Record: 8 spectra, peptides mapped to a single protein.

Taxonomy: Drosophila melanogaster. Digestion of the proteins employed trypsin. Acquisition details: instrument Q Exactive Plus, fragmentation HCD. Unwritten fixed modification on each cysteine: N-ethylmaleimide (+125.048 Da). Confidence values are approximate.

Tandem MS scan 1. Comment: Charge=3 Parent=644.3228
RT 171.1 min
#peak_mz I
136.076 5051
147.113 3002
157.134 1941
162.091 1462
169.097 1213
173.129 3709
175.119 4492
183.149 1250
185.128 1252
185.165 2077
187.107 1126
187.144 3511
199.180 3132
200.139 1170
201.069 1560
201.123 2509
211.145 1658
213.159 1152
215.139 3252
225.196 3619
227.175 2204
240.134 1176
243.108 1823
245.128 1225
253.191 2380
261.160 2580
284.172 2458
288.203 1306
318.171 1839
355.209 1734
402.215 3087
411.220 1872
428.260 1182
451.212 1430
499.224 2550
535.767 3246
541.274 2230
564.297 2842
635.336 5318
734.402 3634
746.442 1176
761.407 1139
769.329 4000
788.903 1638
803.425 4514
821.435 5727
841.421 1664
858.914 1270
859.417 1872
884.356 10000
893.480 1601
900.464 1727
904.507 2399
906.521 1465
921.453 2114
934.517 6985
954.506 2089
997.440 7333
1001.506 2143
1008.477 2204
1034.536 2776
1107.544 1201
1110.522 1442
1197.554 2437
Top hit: RFM[Oxidation]LAVSLLDCGEAHK 99%
Assigned peaks: 147.11 -> y1 | 284.17 -> y2 | 355.21 -> y3 | 541.27 -> y5 | 769.33 -> y6 | 884.36 -> y7 | 997.44 -> y8 | 499.22 -> y8^2 | 1110.52 -> y9 | 1197.55 -> y10 | 451.21 -> b3 | 564.30 -> b4 | 635.34 -> b5 | 318.17 -> b5^2 | 734.40 -> b6 | 821.44 -> b7 | 411.22 -> b7^2 | 934.52 -> b8 | 803.43 -> b7-H2O | 402.22 -> b7-H2O^2 | 906.52 -> a8 | 157.13 -> LA-CO internal | 169.10 -> VS-H2O internal | 173.13 -> SL-CO internal | 185.13 -> LA internal | 187.11 -> VS internal | 199.18 -> LL-CO internal | 201.12 -> SL internal | 227.18 -> LL internal

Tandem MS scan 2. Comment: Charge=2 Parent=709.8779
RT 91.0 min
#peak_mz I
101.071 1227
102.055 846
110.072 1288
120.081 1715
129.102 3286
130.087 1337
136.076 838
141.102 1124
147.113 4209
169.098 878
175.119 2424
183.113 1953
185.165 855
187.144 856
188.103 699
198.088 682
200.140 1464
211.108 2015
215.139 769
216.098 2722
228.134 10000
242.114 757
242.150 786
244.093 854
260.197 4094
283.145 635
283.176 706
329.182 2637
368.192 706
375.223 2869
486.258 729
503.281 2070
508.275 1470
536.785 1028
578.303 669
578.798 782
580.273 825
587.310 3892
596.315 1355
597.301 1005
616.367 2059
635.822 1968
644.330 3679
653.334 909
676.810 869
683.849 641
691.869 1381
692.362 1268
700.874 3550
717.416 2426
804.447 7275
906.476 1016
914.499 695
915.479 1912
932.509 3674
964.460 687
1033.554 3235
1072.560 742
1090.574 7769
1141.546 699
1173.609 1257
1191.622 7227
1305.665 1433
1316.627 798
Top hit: INTGTQSTLQDLK 99%
Assigned peaks: 147.11 -> y1 | 260.20 -> y2 | 375.22 -> y3 | 503.28 -> y4 | 616.37 -> y5 | 717.42 -> y6 | 804.45 -> y7 | 932.51 -> y8 | 1033.55 -> y9 | 1090.57 -> y10 | 1191.62 -> y11 | 596.32 -> y11^2 | 1305.67 -> y12 | 653.33 -> y12^2 | 228.13 -> b2 | 329.18 -> b3 | 129.10 -> y1-H2O | 130.09 -> y1-NH3 | 486.26 -> y4-NH3 | 914.50 -> y8-H2O | 915.48 -> y8-NH3 | 508.28 -> y9-H2O^2 | 1072.56 -> y10-H2O | 536.79 -> y10-H2O^2 | 1173.61 -> y11-H2O | 587.31 -> y11-H2O^2 | 644.33 -> y12-H2O^2 | 211.11 -> b2-NH3 | 368.19 -> b4-H2O | 597.30 -> b6-H2O | 1141.55 -> b11-H2O | 200.14 -> a2 | 700.87 -> parent-H2O^2 | 187.14 -> TL-CO internal | 188.10 -> NT-CO internal | 198.09 -> NT-H2O internal | 215.14 -> TL internal | 216.10 -> NT internal | 242.15 -> LQ internal | 244.09 -> QD internal | 101.07 -> imm(Q)

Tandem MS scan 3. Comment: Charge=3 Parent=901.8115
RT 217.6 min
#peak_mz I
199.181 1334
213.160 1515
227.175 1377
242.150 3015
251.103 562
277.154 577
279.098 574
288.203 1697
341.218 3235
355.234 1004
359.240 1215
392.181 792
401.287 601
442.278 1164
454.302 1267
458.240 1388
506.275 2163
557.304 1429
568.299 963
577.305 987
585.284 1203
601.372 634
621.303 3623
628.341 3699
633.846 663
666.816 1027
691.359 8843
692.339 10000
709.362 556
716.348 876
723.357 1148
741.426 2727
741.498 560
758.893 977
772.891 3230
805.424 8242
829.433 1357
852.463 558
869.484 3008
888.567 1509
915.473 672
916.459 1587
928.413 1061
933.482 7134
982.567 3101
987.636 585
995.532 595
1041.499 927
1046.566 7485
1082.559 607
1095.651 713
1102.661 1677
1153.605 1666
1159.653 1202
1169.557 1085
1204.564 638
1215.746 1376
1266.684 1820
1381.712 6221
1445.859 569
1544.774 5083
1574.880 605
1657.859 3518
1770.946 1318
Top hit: VIQLFEQHSALDYIIQLADM[Oxidation]AIR 99%
Assigned peaks: 288.20 -> y2 | 359.24 -> y3 | 506.28 -> y4 | 621.30 -> y5 | 692.34 -> y6 | 805.42 -> y7 | 933.48 -> y8 | 1046.57 -> y9 | 1159.65 -> y10 | 213.16 -> b2 | 341.22 -> b3 | 454.30 -> b4 | 601.37 -> b5 | 995.53 -> b8 | 1082.56 -> b9 | 1153.61 -> b10 | 577.31 -> b10^2 | 1266.68 -> b11 | 633.85 -> b11^2 | 1381.71 -> b12 | 691.36 -> b12^2 | 1544.77 -> b13 | 772.89 -> b13^2 | 1657.86 -> b14 | 829.43 -> b14^2 | 1770.95 -> b15 | 442.28 -> y4-CH4SO | 557.30 -> y5-CH4SO | 628.34 -> y6-CH4SO | 741.43 -> y7-CH4SO | 869.48 -> y8-CH4SO | 915.47 -> y8-H2O | 916.46 -> y8-NH3 | 458.24 -> y8-H2O^2 | 982.57 -> y9-CH4SO | 1095.65 -> y10-CH4SO | 568.30 -> b10-H2O^2 | 199.18 -> II-CO internal | 227.18 -> II internal | 242.15 -> IQ internal | 251.10 -> DY-CO internal | 277.15 -> YI internal | 279.10 -> DY internal | 355.23 -> IQL internal | 392.18 -> LDY internal

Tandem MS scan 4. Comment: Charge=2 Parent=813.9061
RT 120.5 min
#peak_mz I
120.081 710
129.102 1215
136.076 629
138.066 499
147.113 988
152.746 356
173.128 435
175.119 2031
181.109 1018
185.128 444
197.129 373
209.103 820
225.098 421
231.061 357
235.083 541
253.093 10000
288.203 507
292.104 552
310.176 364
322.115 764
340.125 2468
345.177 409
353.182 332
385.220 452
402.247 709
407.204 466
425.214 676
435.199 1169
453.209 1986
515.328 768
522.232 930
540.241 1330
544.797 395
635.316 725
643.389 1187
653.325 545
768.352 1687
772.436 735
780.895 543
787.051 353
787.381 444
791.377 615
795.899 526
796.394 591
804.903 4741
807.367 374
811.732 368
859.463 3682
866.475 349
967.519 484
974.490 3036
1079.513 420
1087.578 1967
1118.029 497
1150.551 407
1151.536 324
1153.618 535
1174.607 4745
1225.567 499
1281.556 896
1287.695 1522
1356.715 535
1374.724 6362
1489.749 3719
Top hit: HDSLSLDSEQLNLR 99%
Assigned peaks: 175.12 -> y1 | 288.20 -> y2 | 402.25 -> y3 | 515.33 -> y4 | 643.39 -> y5 | 772.44 -> y6 | 859.46 -> y7 | 974.49 -> y8 | 1087.58 -> y9 | 1174.61 -> y10 | 1287.70 -> y11 | 1374.72 -> y12 | 1489.75 -> y13 | 253.09 -> b2 | 340.13 -> b3 | 453.21 -> b4 | 540.24 -> b5 | 653.33 -> b6 | 768.35 -> b7 | 1225.57 -> b11 | 385.22 -> y3-NH3 | 1356.72 -> y12-H2O | 235.08 -> b2-H2O | 322.12 -> b3-H2O | 435.20 -> b4-H2O | 522.23 -> b5-H2O | 635.32 -> b6-H2O | 225.10 -> a2 | 425.21 -> a4 | 804.90 -> parent-H2O^2

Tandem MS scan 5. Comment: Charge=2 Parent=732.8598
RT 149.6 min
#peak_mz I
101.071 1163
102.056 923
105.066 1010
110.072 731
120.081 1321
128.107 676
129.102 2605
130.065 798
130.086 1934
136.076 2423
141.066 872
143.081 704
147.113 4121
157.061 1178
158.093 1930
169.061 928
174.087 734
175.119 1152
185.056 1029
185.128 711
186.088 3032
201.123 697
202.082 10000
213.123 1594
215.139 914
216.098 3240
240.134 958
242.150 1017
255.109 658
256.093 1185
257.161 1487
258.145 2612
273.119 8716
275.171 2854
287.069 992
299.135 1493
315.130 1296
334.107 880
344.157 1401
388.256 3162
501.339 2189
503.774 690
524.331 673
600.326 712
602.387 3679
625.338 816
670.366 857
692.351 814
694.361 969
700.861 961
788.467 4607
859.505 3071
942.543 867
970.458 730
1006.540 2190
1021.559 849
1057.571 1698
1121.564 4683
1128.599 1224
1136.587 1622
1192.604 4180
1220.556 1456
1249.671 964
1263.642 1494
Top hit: SNAADM[Oxidation]AWTLLQK 99%
Assigned peaks: 147.11 -> y1 | 275.17 -> y2 | 388.26 -> y3 | 501.34 -> y4 | 602.39 -> y5 | 788.47 -> y6 | 859.51 -> y7 | 1006.54 -> y8 | 503.77 -> y8^2 | 1121.56 -> y9 | 1192.60 -> y10 | 1263.64 -> y11 | 202.08 -> b2 | 273.12 -> b3 | 344.16 -> b4 | 129.10 -> y1-H2O | 130.09 -> y1-NH3 | 257.16 -> y2-H2O | 258.15 -> y2-NH3 | 942.54 -> y8-CH4SO | 1057.57 -> y9-CH4SO | 1128.60 -> y10-CH4SO | 185.06 -> b2-NH3 | 255.11 -> b3-H2O | 256.09 -> b3-NH3 | 174.09 -> a2 | 700.86 -> parent-CH4SO^2 | 143.08 -> AA internal | 158.09 -> NA-CO internal | 186.09 -> NA internal | 215.14 -> TL internal | 242.15 -> LQ internal | 334.11 -> ADM[Oxidation] internal | 101.07 -> imm(Q)

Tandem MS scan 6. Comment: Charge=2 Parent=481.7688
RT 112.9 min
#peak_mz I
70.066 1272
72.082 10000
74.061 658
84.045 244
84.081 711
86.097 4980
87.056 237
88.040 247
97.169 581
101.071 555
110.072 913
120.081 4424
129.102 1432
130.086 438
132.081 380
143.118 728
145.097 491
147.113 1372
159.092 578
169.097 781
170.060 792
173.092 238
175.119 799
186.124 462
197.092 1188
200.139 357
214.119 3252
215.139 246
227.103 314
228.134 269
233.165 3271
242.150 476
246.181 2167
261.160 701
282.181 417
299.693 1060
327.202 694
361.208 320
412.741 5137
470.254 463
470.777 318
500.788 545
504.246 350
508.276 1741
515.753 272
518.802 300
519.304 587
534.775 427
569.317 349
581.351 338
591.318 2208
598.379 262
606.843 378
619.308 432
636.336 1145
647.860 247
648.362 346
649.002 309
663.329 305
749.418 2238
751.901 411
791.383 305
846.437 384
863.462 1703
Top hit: VNLQFDVK 99%
Assigned peaks: 147.11 -> y1 | 246.18 -> y2 | 361.21 -> y3 | 508.28 -> y4 | 636.34 -> y5 | 749.42 -> y6 | 863.46 -> y7 | 214.12 -> b2 | 327.20 -> b3 | 129.10 -> y1-H2O | 130.09 -> y1-NH3 | 619.31 -> y5-NH3 | 846.44 -> y7-NH3 | 197.09 -> b2-NH3 | 186.12 -> a2 | 200.14 -> NL-CO internal | 228.13 -> NL internal | 242.15 -> LQ internal | 504.25 -> LQFD internal | 72.08 -> imm(V) | 84.05 -> imm(Q-NH3) | 84.08 -> imm(K-NH3) | 86.10 -> imm(L/I) | 87.06 -> imm(N) | 88.04 -> imm(D) | 101.07 -> imm(Q) | 120.08 -> imm(F)

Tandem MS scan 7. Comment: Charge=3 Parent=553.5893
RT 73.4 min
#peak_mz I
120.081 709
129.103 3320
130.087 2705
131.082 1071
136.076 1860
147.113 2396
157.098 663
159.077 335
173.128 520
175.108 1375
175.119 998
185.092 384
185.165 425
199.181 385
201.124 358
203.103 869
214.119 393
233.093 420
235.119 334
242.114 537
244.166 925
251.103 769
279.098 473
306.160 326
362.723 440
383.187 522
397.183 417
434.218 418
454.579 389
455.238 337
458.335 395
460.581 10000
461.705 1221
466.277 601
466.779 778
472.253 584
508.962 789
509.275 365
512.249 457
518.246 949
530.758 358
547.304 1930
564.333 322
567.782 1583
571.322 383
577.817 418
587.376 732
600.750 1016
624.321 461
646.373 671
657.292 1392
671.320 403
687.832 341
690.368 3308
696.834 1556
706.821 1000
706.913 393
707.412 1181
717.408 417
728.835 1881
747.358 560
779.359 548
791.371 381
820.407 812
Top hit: TTDDKM[Oxidation]SM[Oxidation]AVLQMR 99%
Assigned peaks: 175.12 -> y1 | 306.16 -> y2 | 434.22 -> y3 | 547.30 -> y4 | 646.37 -> y5 | 717.41 -> y6 | 671.32 -> y11^2 | 728.84 -> y12^2 | 779.36 -> y13^2 | 203.10 -> b2 | 696.83 -> y12-CH4SO^2 | 747.36 -> y13-CH4SO^2 | 185.09 -> b2-H2O | 175.11 -> a2

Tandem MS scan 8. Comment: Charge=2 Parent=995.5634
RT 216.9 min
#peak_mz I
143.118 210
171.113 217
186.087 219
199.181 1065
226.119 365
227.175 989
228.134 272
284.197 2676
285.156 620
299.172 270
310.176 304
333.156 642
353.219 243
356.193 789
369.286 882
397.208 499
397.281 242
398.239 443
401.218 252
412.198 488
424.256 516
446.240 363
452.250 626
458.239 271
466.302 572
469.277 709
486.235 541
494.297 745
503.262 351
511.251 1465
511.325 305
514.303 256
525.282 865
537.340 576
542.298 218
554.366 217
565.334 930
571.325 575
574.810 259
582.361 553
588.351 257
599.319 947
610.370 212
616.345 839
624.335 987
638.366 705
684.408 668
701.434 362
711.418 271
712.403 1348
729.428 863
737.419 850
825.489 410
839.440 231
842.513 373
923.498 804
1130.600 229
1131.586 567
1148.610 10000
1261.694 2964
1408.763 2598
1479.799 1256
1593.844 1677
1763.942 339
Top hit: LLGLNAFLPQWLINSYK 99%
Assigned peaks: 310.18 -> y2 | 397.21 -> y3 | 511.25 -> y4 | 624.34 -> y5 | 737.42 -> y6 | 923.50 -> y7 | 1148.61 -> y9 | 574.81 -> y9^2 | 1261.69 -> y10 | 1408.76 -> y11 | 1479.80 -> y12 | 1593.84 -> y13 | 1763.94 -> y15 | 227.18 -> b2 | 284.20 -> b3 | 397.28 -> b4 | 511.33 -> b5 | 582.36 -> b6 | 729.43 -> b7 | 842.51 -> b8 | 1130.60 -> y9-H2O | 1131.59 -> y9-NH3 | 494.30 -> b5-NH3 | 565.33 -> b6-NH3 | 711.42 -> b7-H2O | 712.40 -> b7-NH3 | 825.49 -> b8-NH3 | 199.18 -> a2 | 369.29 -> a4 | 554.37 -> a6 | 701.43 -> a7 | 143.12 -> LG-CO internal | 171.11 -> LG internal | 186.09 -> NA internal | 226.12 -> PQ internal | 228.13 -> LN internal | 285.16 -> GLN internal | 299.17 -> LNA internal | 333.16 -> NAF internal | 356.19 -> GLNA internal | 398.24 -> LGLN internal | 412.20 -> PQW internal | 446.24 -> LNAF internal | 525.28 -> LPQW internal | 638.37 -> PQWLI internal

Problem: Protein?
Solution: Nuclear pore complex protein Nup160 homolog (Nup160, Q9VKJ3).

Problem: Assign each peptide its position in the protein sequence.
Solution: INTGTQSTLQDLK (30-42), VNLQFDVK (433-440), HDSLSLDSEQLNLR (794-807), RFMLAVSLLDCGEAHK (862-877), VIQLFEQHSALDYIIQLADMAIR (935-957), SNAADMAWTLLQK (1245-1257), LLGLNAFLPQWLINSYK (1278-1294), TTDDKMSMAVLQMR (1391-1404).

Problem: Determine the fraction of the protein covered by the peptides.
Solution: They cover 118 of 1411 residues (8%).